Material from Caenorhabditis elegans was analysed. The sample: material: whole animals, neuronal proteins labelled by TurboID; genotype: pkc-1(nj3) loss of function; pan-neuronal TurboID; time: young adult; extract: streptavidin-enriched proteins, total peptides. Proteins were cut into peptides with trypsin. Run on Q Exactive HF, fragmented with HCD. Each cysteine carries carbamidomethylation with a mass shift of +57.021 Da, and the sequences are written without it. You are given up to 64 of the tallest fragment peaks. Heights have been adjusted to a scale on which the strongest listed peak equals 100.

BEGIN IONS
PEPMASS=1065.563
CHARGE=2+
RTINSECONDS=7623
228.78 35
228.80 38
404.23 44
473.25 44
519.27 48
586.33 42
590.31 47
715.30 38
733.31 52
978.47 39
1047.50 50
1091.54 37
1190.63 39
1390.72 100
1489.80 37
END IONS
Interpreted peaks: 473.25 = y4; 586.33 = y5 +L; 978.47 = y8 +NYD; 1091.54 = y9 +I; 1190.63 = y10 +V; 1390.72 = y12 +SL; 1489.80 = y13 +V
Hits:
1. GIDVQQVSLVINYDLPSNR (fairly confident)
Formula: C93H152N26O31
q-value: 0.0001
Protein match: Eukaryotic initiation factor 4A (inf-1, P27639)
Residues: 331-349
Order taken from the database: G1-Q6, S8-L9, N12-D14, P16-R19